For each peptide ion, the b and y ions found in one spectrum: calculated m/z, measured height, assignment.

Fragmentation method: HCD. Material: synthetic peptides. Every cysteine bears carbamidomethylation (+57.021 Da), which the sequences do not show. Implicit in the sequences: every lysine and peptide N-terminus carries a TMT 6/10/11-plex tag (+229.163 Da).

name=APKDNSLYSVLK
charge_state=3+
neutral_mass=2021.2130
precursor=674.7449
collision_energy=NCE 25
MZ=301.207|INT=21 [b1]
MZ=376.276|INT=24 [y1]
MZ=435.776|INT=100 [b4++]
MZ=489.360|INT=31 [y2]
MZ=492.798|INT=10 [b5++]
MZ=536.314|INT=13 [b6++]
MZ=588.428|INT=13 [y3]
MZ=592.856|INT=57 [b7++]
MZ=717.903|INT=27 [b9++]
MZ=767.438|INT=44 [b10++]
MZ=823.980|INT=27 [b11++]
MZ=838.524|INT=37 [y5]
MZ=861.514|INT=52 [y11++]
MZ=1038.640|INT=3 [y7]
MZ=1152.683|INT=40 [y8]

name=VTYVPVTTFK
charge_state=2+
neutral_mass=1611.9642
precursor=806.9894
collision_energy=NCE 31
MZ=329.239|INT=38 [b1]
MZ=376.276|INT=42 [y1]
MZ=430.286|INT=25 [b2]
MZ=461.284|INT=2 [y6++]
MZ=523.344|INT=10 [y2]
MZ=592.350|INT=3 [y8++]
MZ=593.350|INT=51 [b3]
MZ=624.392|INT=8 [y3]
MZ=692.418|INT=81 [b4]
MZ=725.440|INT=13 [y4]
MZ=789.471|INT=3 [b5]
MZ=824.508|INT=3 [y5]
MZ=888.539|INT=3 [b6]
MZ=921.561|INT=100 [y6]
MZ=989.587|INT=3 [b7]
MZ=1020.629|INT=9 [y7]
MZ=1183.692|INT=8 [y8]
MZ=1284.740|INT=13 [y9]

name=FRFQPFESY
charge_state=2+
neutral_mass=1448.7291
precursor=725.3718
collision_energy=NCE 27
MZ=182.081|INT=10 [y1]
MZ=269.113|INT=20 [y2]
MZ=377.239|INT=2 [b1]
MZ=398.156|INT=4 [y3]
MZ=404.737|INT=11 [b4++]
MZ=453.263|INT=6 [b5++]
MZ=526.798|INT=15 [b6++]
MZ=533.340|INT=4 [b2]
MZ=591.319|INT=100 [b7++]
MZ=634.835|INT=55 [b8++]
MZ=642.277|INT=29 [y5]
MZ=680.408|INT=5 [b3]
MZ=770.336|INT=3 [y6]
MZ=808.467|INT=33 [b4]
MZ=1052.588|INT=11 [b6]
MZ=1073.505|INT=3 [y8]
MZ=1181.630|INT=17 [b7]
MZ=1268.662|INT=4 [b8]

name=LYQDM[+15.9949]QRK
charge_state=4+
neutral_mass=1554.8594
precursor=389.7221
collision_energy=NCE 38
MZ=266.692|INT=11 [y2++]
MZ=330.721|INT=34 [y3++]
MZ=376.276|INT=83 [y1]
MZ=404.239|INT=34 [y4++]
MZ=461.753|INT=31 [y5++]
MZ=506.318|INT=100 [b2]
MZ=525.782|INT=54 [y6++]

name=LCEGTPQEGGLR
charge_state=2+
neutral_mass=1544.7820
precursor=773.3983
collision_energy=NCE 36
MZ=175.119|INT=60 [y1]
MZ=288.203|INT=3 [y2]
MZ=343.254|INT=47 [b1]
MZ=402.246|INT=77 [y4]
MZ=503.285|INT=23 [b2]
MZ=531.289|INT=3 [y5]
MZ=632.328|INT=39 [b3]
MZ=689.349|INT=31 [b4]
MZ=756.400|INT=49 [y7]
MZ=790.397|INT=100 [b5]
MZ=857.448|INT=11 [y8]
MZ=914.469|INT=53 [y9]
MZ=1015.508|INT=22 [b7]
MZ=1043.512|INT=23 [y10]
MZ=1144.551|INT=29 [b8]
MZ=1201.572|INT=12 [b9]
MZ=1203.542|INT=84 [y11]
MZ=1258.594|INT=19 [b10]
MZ=1371.678|INT=25 [b11]